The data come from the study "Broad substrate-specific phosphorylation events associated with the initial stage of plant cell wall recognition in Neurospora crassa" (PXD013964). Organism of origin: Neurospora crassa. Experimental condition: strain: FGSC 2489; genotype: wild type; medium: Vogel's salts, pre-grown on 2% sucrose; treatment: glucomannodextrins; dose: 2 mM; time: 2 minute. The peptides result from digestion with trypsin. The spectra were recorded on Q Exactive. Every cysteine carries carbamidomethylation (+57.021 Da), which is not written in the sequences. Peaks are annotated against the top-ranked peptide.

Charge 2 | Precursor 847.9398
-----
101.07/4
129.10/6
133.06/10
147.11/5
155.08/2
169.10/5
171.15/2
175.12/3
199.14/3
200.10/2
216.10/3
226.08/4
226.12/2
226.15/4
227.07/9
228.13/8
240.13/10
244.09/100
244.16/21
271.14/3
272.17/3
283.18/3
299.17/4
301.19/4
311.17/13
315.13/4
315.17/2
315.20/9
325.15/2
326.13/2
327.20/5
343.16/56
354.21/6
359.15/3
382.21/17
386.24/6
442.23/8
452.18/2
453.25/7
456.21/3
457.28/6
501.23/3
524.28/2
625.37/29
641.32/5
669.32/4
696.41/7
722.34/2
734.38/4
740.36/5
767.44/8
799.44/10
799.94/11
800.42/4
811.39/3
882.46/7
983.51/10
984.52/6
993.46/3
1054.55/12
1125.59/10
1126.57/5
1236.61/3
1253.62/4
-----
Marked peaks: 147.11 (y1 +K), 244.16 (y2 +P), 315.20 (y3 +A), 386.24 (y4 +A), 457.28 (y5 +A), 625.37 (y7 +PA), 696.41 (y8 +A), 767.44 (y9 +A), 882.46 (y10 +D), 983.51 (y11 +T), 1054.55 (y12 +A), 1125.59 (y13 +A), 244.09 (b2 +DQ), 343.16 (b3 +V), 442.23 (b4 +V), 641.32 (b6 +QA), 129.10 (y1-H2O), 226.15 (y2-H2O), 226.08 (b2-H2O), 227.07 (b2-NH3), 325.15 (b3-H2O), 326.13 (b3-NH3), 216.10 (a2), 315.17 (a3), 169.10 (internal AP), 171.15 (internal VV-CO), 199.14 (internal VV), 200.10 (internal QA), 228.13 (internal QV), 240.13 (internal AAP), 271.14 (internal QAA), 299.17 (internal VQA), 311.17 (internal AAPA), 327.20 (internal QVV), 359.15 (internal AATD), 382.21 (internal PAAAA), 101.07 (immonium Q)
Candidate: DQVVQAATDAAPAAAAPK - 99%
Mods: none; Calculated monoisotopic mass: 1693.8635 Da; Bonds covered: 15 of 17; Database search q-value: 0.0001; Source protein: Multisynthetase complex auxiliary component p43 (NCU06307, Q7SAC3); Protein's organism: Neurospora crassa; Precursor neutral mass: 1693.865 Da; Stretches of unproven order: D1-Q2, P12-A13